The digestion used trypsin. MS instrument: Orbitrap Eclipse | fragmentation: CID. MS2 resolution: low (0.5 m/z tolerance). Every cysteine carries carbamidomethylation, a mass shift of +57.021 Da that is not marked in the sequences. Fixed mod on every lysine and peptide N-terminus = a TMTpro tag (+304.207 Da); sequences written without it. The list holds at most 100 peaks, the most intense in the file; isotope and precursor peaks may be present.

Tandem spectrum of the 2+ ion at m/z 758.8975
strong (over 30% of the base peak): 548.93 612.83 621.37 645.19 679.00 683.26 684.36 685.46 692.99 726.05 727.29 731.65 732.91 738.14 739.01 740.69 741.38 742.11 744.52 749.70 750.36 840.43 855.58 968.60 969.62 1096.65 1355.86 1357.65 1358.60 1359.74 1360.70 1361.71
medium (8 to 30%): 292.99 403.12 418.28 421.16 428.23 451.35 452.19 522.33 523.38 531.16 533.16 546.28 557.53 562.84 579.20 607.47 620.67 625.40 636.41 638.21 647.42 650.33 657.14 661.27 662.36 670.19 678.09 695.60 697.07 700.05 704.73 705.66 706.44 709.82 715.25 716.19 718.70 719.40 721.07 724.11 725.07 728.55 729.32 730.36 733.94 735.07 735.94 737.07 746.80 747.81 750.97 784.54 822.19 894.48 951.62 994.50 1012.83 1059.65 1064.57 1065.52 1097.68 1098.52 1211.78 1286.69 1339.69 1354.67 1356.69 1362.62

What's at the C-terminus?
N (asparagine).

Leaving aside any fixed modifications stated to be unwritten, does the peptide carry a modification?
No modification to report.

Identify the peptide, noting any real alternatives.
- LQHTAIQQCN (confidence 0.99)

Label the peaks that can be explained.
292.99 -> y2 | 403.12 -> y3-H2O | 418.28 -> b1 | 421.16 -> y3 | 531.16 -> y4-H2O | 546.28 -> b2 | 548.93 -> b7²⁺ or y4 | 662.36 -> y5 | 683.26 -> b3 | 692.99 -> b9²⁺ | 749.70 -> p-H2O²⁺ | 784.54 -> b4 | 855.58 -> b5 | 951.62 -> b6-NH3 | 968.60 -> b6 | 969.62 -> b6 13C | 1096.65 -> b7 | 1097.68 -> b7 13C